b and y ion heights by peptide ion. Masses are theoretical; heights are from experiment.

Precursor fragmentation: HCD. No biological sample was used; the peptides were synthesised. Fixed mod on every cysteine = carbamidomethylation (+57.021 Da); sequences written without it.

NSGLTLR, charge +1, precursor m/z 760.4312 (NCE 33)
(175.119, 1000)(y1) (202.082, 270)(b2) (259.104, 460)(b3) (288.203, 120)(y2) (473.235, 330)(b5) (646.388, 80)(y6)

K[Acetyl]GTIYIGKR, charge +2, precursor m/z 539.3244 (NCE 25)
(175.119, 250)(y1) (228.134, 400)(b2) (303.214, 50)(y2) (329.182, 450)(b3) (360.235, 540)(y3) (425.761, 140)(y7++)
(442.266, 110)(b4) (454.272, 70)(y8++) (473.319, 390)(y4) (605.329, 150)(b5) (636.383, 1000)(y5) (718.413, 100)(b6)
(749.467, 460)(y6) (775.435, 30)(b7) (850.515, 500)(y7) (903.530, 60)(b8) (907.536, 420)(y8)

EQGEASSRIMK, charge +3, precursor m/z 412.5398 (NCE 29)
(147.113, 450)(y1) (258.108, 170)(b2) (278.153, 180)(y2) (317.689, 110)(y5++) (361.205, 630)(y6++) (391.237, 30)(y3)
(396.723, 1000)(y7++) (461.245, 160)(y8++) (489.755, 910)(y9++) (547.338, 70)(y4) (634.370, 290)(y5) (721.403, 620)(y6)
(792.440, 690)(y7)

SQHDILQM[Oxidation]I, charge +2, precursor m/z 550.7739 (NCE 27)
(132.102, 120)(y1) (216.098, 100)(b2) (279.137, 1000)(y2) (347.680, 40)(b6++) (353.157, 110)(b3) (407.196, 180)(y3)
(411.709, 360)(b7++) (468.184, 310)(b4) (485.227, 610)(b8++) (520.280, 90)(y4) (581.268, 630)(b5) (694.352, 750)(b6)
(822.410, 910)(b7) (885.450, 30)(y7) (969.446, 260)(b8)

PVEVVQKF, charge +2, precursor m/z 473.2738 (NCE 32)
(166.086, 480)(y1) (197.128, 800)(b2) (294.181, 710)(y2) (326.171, 1000)(b3) (390.734, 80)(b7++) (422.240, 250)(y3)
(425.239, 960)(b4) (521.308, 220)(y4) (524.308, 240)(b5) (620.377, 190)(y5) (652.366, 100)(b6) (749.419, 460)(y6)
(780.461, 130)(b7) (848.488, 250)(y7)

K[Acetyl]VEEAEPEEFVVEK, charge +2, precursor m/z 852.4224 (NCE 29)
(147.113, 70)(y1) (270.181, 840)(b2) (276.155, 150)(y2) (375.224, 220)(y3) (399.224, 480)(b3) (474.292, 160)(y4)
(528.266, 200)(b4) (599.304, 170)(b5) (621.361, 160)(y5) (728.346, 40)(b6) (976.499, 1000)(y8) (1105.541, 320)(y9)
(1176.578, 390)(y10) (1305.621, 230)(y11) (1434.663, 570)(y12) (1533.732, 70)(y13)

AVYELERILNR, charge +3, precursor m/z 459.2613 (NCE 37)
(171.113, 100)(b2) (175.119, 190)(y1) (289.162, 40)(y2) (336.219, 100)(y5++) (400.741, 30)(y6++) (402.246, 70)(y3)
(457.283, 260)(y7++) (515.330, 90)(y4) (521.804, 250)(y8++) (603.336, 1000)(y9++) (652.870, 90)(y10++)

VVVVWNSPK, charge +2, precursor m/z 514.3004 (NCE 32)
(147.113, 20)(y1) (199.144, 750)(b2) (244.166, 150)(y2) (298.213, 170)(b3) (331.198, 130)(y3) (365.698, 20)(y6++)
(397.281, 20)(b4) (445.241, 120)(y4) (631.320, 540)(y5) (730.388, 520)(y6) (829.457, 1000)(y7) (928.525, 90)(y8)